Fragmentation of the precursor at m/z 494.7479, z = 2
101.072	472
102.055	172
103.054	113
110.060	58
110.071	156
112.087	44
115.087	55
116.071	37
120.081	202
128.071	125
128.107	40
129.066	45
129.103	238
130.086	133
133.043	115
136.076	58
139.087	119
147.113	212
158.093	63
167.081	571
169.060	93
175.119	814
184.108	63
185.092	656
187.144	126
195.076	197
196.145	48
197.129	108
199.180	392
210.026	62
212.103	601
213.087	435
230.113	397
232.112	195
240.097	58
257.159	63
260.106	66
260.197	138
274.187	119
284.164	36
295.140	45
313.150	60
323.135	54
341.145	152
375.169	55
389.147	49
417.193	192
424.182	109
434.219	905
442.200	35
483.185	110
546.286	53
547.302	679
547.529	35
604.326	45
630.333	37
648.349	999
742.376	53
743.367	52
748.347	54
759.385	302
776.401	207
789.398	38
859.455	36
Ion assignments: 175.119 y1, 274.187 y2, 434.219 y3, 547.302 y4, 648.349 y5, 776.401 y6, 213.087 b2, 341.145 b3, 158.093 y1-NH3, 257.159 y2-NH3, 417.193 y3-NH3, 630.333 y5-H2O, 759.385 y6-NH3, 195.076 b2-H2O, 323.135 b3-H2O, 424.182 b4-H2O, 128.071 a1, 185.092 a2, 313.150 a3, 212.103 int. QT-H2O, 230.113 int. QT, 232.112 int. C(cam)V-CO, 260.106 int. C(cam)V, 375.169 int. TIC(cam), 101.072 imm Q, 102.055 imm E, 112.087 imm R-NH3, 133.043 imm C(cam)
Leading candidate: (+26)-EGQTIC(cam)VR
Estimated confidence: likely
Could also be: nothing close
Observed mass: 987.481 Da

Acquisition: The analysed material came from Homo sapiens. enzyme=trypsin. The instrument was Q Exactive, and the fragmentation method was HCD.